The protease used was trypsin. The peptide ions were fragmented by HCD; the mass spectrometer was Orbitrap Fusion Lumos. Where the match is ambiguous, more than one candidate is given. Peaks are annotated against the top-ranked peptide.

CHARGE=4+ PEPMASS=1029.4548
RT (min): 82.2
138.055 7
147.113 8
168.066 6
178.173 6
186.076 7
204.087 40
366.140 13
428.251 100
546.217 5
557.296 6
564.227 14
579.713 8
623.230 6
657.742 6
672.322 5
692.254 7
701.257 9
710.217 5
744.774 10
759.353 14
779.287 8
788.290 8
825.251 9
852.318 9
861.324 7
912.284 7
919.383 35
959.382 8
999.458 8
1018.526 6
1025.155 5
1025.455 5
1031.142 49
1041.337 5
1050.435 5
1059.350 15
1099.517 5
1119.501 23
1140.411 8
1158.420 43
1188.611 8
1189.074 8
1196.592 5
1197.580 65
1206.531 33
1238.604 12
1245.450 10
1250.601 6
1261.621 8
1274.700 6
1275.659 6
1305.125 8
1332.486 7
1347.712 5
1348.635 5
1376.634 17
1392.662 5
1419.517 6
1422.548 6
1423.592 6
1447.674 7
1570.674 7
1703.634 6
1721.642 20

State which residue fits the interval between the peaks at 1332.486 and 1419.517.
Spacing 87.031 -> serine (S), residue mass 87.032.

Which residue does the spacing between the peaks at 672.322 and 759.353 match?
Delta = 87.031; match: serine (S) (residue mass 87.032).

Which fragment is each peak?
147.11 [y1+ +K]; 428.25 [y4+ +PPS]; 557.30 [y5+ +E]; 672.32 [y6+ +D]; 759.35 [y7+ +S]; 919.38 [y8+ +C[Carbamidomethyl]]; 1119.50 [y10+ +SL]; 1206.53 [y11+ +S]; 1376.63 [y13+ +GL]; 1447.67 [y14+ +A]; 999.46 [y19++]; 1099.52 [y21++ +SI]; 1197.58 [y23++ +PV]; 1305.13 [y25++ +SQ]; 1348.64 [y26++ +S]; 710.22 [b7+]; 825.25 [b8+ +D]; 912.28 [b9+ +S]; 1059.35 [b10+ +F]; 1158.42 [b11+ +V]; 1245.45 [b12+ +S]; 1332.49 [b13+ +S]; 1419.52 [b14+ +S]; 1721.64 [b17+ +SSQ]; 1189.07 [y23-NH3++]; 1041.34 [b10-H2O+]; 1140.41 [b11-H2O+]; 1703.63 [b17-H2O+]

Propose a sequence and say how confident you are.
SC[Carbamidomethyl]GSSC[Carbamidomethyl]ADSFVSSSSSQPVSIFSTSQAGLSSLC[Carbamidomethyl]SDEPPSK
Confidence in the match: 0.99